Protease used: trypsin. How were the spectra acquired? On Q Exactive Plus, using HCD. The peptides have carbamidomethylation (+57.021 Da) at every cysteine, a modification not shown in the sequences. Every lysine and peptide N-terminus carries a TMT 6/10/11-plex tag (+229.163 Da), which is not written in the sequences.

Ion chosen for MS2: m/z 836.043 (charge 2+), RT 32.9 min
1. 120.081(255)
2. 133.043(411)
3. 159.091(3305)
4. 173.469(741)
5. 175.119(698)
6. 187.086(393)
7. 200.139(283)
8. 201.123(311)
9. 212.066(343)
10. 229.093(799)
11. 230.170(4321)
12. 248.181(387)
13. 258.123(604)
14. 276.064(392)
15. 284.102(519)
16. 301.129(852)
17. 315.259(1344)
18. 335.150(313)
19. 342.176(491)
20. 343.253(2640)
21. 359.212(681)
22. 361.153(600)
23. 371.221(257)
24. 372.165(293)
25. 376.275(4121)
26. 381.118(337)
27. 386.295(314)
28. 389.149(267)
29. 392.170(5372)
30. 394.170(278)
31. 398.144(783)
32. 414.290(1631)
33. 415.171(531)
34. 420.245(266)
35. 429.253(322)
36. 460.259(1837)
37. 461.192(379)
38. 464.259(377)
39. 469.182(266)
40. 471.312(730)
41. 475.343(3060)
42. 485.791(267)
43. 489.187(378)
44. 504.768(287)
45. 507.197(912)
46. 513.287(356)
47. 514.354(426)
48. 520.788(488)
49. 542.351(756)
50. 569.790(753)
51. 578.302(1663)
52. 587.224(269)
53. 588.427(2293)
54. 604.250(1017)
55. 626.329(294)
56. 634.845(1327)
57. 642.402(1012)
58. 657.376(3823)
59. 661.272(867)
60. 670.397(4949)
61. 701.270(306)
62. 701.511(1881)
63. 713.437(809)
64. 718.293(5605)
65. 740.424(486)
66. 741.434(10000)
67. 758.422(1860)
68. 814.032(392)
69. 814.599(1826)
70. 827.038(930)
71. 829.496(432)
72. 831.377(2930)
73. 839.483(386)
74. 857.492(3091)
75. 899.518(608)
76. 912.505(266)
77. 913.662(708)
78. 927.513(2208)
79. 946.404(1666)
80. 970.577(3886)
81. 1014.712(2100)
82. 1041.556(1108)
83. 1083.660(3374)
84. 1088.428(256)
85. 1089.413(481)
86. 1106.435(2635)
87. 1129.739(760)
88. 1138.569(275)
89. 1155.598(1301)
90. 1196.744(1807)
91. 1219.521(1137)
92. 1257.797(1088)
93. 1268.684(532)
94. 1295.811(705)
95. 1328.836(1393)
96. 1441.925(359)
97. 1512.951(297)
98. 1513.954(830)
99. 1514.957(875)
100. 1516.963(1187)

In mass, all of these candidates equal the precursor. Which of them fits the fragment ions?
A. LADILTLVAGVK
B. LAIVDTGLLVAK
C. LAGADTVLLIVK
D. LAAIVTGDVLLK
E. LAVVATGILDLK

C; LAGADTVLLIVK.

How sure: 99%
Peak assignments:
230.17 → cleaved tag
315.26 → a1
343.25 → b1
376.28 → y1
386.30 → a2
414.29 → b2
471.31 → b3
475.34 → y2
514.35 → a4
542.35 → b4
588.43 → y3
657.38 → b5
701.51 → y4
758.42 → b6
814.60 → y5
827.04 → p-H2O++
829.50 → a7
839.48 → b7-H2O
857.49 → b7
913.66 → y6
970.58 → b8
1014.71 → y7
1083.66 → b9
1129.74 → y8
1196.74 → b10
1257.80 → y10
1295.81 → b11
1328.84 → y11